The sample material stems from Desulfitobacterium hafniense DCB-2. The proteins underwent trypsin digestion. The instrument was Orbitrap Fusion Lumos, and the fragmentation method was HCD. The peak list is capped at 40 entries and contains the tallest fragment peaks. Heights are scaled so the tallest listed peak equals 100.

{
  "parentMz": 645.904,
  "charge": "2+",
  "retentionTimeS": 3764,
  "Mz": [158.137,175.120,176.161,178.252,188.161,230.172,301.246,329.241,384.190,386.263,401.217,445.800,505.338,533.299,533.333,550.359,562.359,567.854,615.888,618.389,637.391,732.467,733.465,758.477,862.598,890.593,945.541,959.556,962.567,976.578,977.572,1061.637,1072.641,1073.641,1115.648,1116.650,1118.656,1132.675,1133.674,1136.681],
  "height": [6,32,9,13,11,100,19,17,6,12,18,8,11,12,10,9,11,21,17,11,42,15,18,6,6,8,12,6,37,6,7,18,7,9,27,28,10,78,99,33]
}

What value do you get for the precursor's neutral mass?
Multiplying (m/z − 1.00728) by 2 gives a neutral mass of 1289.793 Da.

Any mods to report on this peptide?
Yes, list a TMT 6/10/11-plex tag on the N-terminus and a TMT 6/10/11-plex tag on K4.

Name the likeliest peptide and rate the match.
[TMT6plex]-VGFK[TMT6plex]PER 0.98

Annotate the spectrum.
175.120 (y1), 230.172 (intact tag), 301.246 (a1), 329.241 (b1), 384.190 (y3-NH3), 386.263 (b2), 401.217 (y3), 445.800 (b4^2), 505.338 (a3), 533.333 (b3), 562.359 (internal GFK[TMT6plex]), 637.391 (parent-NH3^2), 758.477 (y4), 862.598 (a4), 890.593 (b4), 945.541 (y6-NH3), 962.567 (y6)